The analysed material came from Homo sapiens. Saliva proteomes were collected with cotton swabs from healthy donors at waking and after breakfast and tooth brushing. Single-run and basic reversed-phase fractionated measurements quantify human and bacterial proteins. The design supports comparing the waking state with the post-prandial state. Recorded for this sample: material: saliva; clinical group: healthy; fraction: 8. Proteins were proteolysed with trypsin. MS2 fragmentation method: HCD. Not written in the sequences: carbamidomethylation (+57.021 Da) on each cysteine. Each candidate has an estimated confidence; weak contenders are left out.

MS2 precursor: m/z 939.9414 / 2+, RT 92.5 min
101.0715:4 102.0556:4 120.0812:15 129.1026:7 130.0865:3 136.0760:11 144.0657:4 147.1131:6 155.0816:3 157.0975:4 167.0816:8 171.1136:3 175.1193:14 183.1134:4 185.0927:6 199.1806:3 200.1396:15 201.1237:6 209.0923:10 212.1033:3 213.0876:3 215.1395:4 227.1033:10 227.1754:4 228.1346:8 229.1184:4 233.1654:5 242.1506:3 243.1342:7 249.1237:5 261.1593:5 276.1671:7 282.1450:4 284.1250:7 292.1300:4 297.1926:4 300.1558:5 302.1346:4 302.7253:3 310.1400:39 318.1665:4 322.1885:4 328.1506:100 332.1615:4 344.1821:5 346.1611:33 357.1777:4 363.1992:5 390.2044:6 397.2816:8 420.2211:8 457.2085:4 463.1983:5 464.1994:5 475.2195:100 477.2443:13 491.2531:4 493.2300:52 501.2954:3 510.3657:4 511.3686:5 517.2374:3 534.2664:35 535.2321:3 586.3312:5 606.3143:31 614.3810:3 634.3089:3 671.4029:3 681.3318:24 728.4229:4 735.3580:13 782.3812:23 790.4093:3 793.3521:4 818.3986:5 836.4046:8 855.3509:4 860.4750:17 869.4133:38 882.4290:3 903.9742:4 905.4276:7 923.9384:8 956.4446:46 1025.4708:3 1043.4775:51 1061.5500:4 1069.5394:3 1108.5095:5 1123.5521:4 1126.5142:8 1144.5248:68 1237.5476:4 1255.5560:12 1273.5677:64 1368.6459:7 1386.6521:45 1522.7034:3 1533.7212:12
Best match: (carb)-TTTFLQTSSSTFGGGSTR
Confidence in the match: 0.99
Elemental formula: C78H123N23O31
Bonds covered: 12 of 17
Protein match: Keratin, type I cytoskeletal 15 (KRT15, P19012)
Measured neutral mass: 1877.868 Da
Matched peaks: 175.12 = y1+, 276.17 = y2+, 363.20 = y3+, 420.22 = y4+, 477.24 = y5+, 534.27 = y6+, 681.33 = y7+, 782.38 = y8+, 869.41 = y9+, 956.44 = y10+, 1043.48 = y11+, 1144.52 = y12+, 517.24 = y6-NH3+, 1025.47 = y11-H2O+, 1126.51 = y12-H2O+, 1255.56 = y13-NH3+, 1368.65 = y14-NH3+, 818.40 = b7-H2O+, 101.07 = imm Q, 120.08 = imm F